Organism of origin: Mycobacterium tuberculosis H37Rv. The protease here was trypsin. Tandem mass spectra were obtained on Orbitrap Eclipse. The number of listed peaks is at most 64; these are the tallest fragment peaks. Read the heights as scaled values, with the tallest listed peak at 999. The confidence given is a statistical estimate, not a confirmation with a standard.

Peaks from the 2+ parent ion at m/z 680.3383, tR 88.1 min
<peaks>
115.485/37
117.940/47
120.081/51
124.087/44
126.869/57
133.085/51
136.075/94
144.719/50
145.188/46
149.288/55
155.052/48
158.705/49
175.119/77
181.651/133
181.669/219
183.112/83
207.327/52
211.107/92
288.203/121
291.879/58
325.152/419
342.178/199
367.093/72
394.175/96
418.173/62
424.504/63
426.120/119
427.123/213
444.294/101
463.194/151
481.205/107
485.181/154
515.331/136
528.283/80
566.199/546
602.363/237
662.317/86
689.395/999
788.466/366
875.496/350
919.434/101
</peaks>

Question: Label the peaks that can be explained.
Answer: 175.12 is y1 +R; 288.20 is y2 +L; 444.29 is y4 +GV; 515.33 is y5 +A; 602.36 is y6 +S; 689.40 is y7 +S; 788.47 is y8 +V; 875.50 is y9 +S; 211.11 is b2 +[Gln->pyro-Glu]-QV; 325.15 is b3 +N; 485.18 is b4 +C[Carbamidomethyl]; 183.11 is a2

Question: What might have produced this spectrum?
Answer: {"[Gln->pyro-Glu]-QVNC[Carbamidomethyl]SVSSAGVLR": "very strong, 99%"}